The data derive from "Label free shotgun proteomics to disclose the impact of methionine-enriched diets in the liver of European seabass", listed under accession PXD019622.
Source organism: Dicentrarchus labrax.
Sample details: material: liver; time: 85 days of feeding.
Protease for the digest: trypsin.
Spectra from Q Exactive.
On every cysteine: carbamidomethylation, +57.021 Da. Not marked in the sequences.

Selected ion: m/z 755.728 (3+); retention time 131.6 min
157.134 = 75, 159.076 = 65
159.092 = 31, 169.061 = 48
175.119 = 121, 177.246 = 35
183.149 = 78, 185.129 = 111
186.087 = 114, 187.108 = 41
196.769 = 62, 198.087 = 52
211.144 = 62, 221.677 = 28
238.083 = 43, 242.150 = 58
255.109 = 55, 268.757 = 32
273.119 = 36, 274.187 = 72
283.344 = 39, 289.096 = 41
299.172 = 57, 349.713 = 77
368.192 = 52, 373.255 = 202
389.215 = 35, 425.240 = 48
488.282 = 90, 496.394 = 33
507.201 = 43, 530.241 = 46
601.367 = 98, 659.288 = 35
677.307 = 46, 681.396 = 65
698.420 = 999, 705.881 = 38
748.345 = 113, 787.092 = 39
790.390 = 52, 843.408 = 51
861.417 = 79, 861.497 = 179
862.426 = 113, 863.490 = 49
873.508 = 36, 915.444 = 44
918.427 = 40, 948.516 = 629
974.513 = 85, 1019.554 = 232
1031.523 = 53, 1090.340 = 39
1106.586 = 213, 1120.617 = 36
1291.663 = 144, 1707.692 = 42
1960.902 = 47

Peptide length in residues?
It has 22 residues.

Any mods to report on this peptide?
Modifications to report: none.

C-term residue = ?
Arginine, written R.

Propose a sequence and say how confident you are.
LAFGACAGLIGQSASYPLDVVR (confidence 0.98)

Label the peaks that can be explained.
157.13 -> a(2)+ | 159.08 -> int. SA | 175.12 -> y(1)+ | 183.15 -> int. PL-CO | 185.13 -> b(2)+ | 186.09 -> int. GQ | 211.14 -> int. PL | 242.15 -> int. AGL | 255.11 -> int. GQS-H2O | 273.12 -> int. GQS | 274.19 -> y(2)+ | 289.10 -> int. GAC | 299.17 -> int. IGQ | 349.71 -> y(6)++ | 373.26 -> y(3)+ | 389.22 -> b(4)+ | 425.24 -> int. PLDV | 488.28 -> y(4)+ | 601.37 -> y(5)+ | 681.40 -> y(6)-NH3+ | 698.42 -> y(6)+ | 748.35 -> b(8)+ | 948.52 -> y(8)+ | 974.51 -> b(10)+ | 1019.55 -> y(9)+ | 1106.59 -> y(10)+ | 1291.66 -> y(12)+

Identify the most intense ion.
Ion y(6)+ is the peak at m/z 698.420: the last 6 residues (PLDVVR), charge 1+.

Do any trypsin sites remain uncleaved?
No missed cleavages.

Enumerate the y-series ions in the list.
y1, y2, y3, y4, y5, y6, y8, y9, y10 and y12.

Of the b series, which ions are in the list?
b2, b4, b8 and b10.